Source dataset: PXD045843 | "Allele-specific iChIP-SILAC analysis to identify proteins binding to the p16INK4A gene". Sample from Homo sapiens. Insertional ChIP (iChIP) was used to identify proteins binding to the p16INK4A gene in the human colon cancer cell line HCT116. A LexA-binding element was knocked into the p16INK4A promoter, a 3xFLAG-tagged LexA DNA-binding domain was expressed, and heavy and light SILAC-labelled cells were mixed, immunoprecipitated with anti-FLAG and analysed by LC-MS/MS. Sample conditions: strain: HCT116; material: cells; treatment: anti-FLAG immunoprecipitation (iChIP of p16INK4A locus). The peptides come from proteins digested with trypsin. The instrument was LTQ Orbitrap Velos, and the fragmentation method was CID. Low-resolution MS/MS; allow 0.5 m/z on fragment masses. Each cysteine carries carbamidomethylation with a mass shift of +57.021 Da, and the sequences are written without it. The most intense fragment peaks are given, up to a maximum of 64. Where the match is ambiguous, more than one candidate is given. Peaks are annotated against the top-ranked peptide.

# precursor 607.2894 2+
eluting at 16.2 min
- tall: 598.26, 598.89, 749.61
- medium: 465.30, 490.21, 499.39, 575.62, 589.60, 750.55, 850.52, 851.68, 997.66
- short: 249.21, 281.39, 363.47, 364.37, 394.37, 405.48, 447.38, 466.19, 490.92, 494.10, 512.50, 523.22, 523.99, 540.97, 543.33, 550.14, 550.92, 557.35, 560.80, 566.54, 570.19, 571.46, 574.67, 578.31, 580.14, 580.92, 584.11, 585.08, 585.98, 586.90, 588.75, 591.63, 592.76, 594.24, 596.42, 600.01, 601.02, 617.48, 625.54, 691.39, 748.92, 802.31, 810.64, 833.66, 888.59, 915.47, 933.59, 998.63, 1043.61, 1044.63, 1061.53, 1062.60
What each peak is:
y2	281.39
y3	394.37
y6	749.61
y7	850.52
y8	997.66
y8 2+	499.39
b4	465.30
b6	691.39
b8	933.59
b9	1061.53
y7-NH3	833.66
b4-H2O	447.38
b8-H2O	915.47
b9-H2O	1043.61
b9-NH3	1044.63
parent-H2O 2+	598.26
b4 iso1	466.19
y6 iso1	750.55
y7 iso1	851.68
y8 iso1	998.63
Best candidate: SEM[Oxidation]TPEELQK[Label:13C(6)] (confident)
Modifications: oxidation on M3 and a heavy SILAC label on K10
Chemical formula: C43[13C]6H82N12O21S
Calculated mass: 1212.5639 Da
Mass error: +0.2 ppm
Organism: Homo sapiens
Precursor neutral mass: 1212.564 Da